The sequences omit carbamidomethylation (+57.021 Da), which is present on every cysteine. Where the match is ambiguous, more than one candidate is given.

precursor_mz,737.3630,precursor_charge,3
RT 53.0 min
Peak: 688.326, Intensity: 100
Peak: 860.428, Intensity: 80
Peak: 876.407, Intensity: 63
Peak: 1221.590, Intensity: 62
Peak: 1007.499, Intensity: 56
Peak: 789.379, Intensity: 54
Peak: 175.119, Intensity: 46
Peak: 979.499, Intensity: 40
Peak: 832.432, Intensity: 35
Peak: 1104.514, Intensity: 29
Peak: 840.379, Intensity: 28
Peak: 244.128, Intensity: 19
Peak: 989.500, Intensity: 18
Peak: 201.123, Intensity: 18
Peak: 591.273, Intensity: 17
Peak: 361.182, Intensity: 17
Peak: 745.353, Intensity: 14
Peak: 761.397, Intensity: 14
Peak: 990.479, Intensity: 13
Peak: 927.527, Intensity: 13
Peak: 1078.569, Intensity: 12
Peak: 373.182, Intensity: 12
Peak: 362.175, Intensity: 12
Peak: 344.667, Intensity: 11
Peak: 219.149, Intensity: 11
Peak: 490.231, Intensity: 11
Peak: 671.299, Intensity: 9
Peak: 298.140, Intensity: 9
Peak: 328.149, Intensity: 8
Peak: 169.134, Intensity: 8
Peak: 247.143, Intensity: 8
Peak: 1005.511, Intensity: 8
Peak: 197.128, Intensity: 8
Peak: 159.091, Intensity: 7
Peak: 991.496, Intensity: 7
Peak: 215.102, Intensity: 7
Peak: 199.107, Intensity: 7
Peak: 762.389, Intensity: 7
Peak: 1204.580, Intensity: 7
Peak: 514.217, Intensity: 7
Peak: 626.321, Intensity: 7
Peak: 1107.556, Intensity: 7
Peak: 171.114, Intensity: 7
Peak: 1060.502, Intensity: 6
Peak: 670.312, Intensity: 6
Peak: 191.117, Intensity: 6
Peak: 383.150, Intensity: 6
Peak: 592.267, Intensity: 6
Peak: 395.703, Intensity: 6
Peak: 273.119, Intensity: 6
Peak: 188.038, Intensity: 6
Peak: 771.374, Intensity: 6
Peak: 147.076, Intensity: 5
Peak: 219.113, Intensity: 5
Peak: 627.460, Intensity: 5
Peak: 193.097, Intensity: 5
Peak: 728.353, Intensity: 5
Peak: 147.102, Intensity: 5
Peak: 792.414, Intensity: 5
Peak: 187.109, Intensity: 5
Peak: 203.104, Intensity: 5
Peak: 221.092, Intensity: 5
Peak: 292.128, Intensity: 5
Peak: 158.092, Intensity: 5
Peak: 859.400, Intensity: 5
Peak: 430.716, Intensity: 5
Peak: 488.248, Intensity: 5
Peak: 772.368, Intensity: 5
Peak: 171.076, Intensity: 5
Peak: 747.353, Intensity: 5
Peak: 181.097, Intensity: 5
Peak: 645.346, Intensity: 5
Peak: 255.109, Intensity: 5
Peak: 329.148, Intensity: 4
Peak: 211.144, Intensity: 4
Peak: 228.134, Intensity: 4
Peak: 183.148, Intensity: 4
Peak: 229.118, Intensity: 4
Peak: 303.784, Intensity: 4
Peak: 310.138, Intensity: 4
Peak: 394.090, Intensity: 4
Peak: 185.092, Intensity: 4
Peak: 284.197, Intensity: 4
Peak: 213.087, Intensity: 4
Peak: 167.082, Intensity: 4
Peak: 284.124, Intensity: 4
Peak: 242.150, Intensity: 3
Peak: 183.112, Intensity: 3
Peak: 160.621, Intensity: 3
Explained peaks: 175.119: y(1)+ +R, 361.182: y(3)+ +AD, 181.097: y(3)++, 490.231: y(4)+ +E, 591.273: y(5)+ +T, 688.326: y(6)+ +P, 344.667: y(6)++, 876.407: y(8)+ +ST, 989.500: y(9)+ +L, 1104.514: y(10)+ +D, 373.182: b(3)+ +TDR, 626.321: b(6)+ +PVG, 789.379: b(7)+ +Y, 860.428: b(8)+ +A, 430.716: b(8)++, 1007.499: b(9)+ +F, 1221.590: b(11)+ +VD, 158.092: y(1)-NH3+, 273.119: y(2)-NH3+, 670.312: y(6)-H2O+, 671.299: y(6)-NH3+, 771.374: b(7)-H2O+, 772.368: b(7)-NH3+, 990.479: b(9)-NH3+, 761.397: a(7)+, 832.432: a(8)+, 979.499: a(9)+, 169.134: internal PV-CO, 171.114: internal TP-CO, 183.112: internal LS-H2O, 187.109: internal VD-CO, 191.117: internal AF-CO, 193.097: internal GY-CO, 197.128: internal PV, 199.107: internal TP, 201.123: internal LS, 215.102: internal VD, 219.113: internal AF, 219.149: internal FV-CO, 221.092: internal GY, 229.118: internal DL, 247.143: internal FV, 292.128: internal GYA, 310.138: internal PTE-H2O, 328.149: internal PTE, 488.248: internal PVGYA, 514.217: internal PTEAD
Ranking:
#1 TDRPVGYAFVDLSTPTEADR, probability 0.99
Mods: none
Elemental formula: C96H148N26O34
Share of listed intensity explained: 75%
Protein's organism: Madurella mycetomatis
Neutral mass: 2209.067 Da

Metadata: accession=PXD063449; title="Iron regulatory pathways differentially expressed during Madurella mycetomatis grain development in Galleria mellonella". The origin of the sample is Madurella mycetomatis. Sample conditions: strain: MM55; material: mycelia; treatment: iron limitation; time: 7 days; medium: iron-deplete yeast nitrogen base with glucose and glutamine, pH 6.5; extract: SDS lysate, FASP tryptic digest. The protein sample was treated with trypsin for digestion. Mass spectrometer: Q Exactive. Fragmentation method: HCD.